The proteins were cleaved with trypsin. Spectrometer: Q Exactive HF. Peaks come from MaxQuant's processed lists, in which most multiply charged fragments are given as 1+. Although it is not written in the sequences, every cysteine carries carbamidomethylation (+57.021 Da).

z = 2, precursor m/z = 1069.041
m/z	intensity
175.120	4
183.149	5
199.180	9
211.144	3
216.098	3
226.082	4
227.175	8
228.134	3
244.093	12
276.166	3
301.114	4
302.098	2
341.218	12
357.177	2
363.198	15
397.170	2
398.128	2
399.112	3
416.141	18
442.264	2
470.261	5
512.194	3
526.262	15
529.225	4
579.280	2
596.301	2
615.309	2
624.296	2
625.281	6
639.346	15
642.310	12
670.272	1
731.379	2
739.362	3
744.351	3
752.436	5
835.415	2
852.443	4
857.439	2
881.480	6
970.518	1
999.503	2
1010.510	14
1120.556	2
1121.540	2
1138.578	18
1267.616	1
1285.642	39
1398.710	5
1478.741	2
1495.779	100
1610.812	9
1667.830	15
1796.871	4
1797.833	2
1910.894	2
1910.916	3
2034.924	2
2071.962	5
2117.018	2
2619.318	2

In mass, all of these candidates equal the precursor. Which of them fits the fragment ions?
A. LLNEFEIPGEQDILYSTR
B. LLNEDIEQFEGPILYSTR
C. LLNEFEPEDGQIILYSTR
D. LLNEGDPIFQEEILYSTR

D, which is LLNEGDPIFQEEILYSTR.

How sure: near certain, 99%
Assignments:
175.12 → y1
183.15 → PI-28 internal
199.18 → a2
211.14 → PI internal
216.10 → NE-28 internal
226.08 → NE-18 internal
227.18 → b2
228.13 → LN internal
244.09 → NE internal
276.17 → y2
301.11 → NEG internal
302.10 → EGD internal
341.22 → b3
357.18 → LNE internal
363.20 → y3
416.14 → NEGD internal
442.26 → a4
470.26 → b4
526.26 → y4
624.30 → b6-18
625.28 → b6-17
639.35 → y5
642.31 → b6
739.36 → b7
744.35 → PIFQEE internal
752.44 → y6
835.42 → b8-17
852.44 → b8
881.48 → y7
1010.51 → y8
1120.56 → y9-18
1121.54 → y9-17
1138.58 → y9
1285.64 → y10
1478.74 → y12-17
1495.78 → y12
1610.81 → y13
1667.83 → y14
1796.87 → y15
1910.92 → y16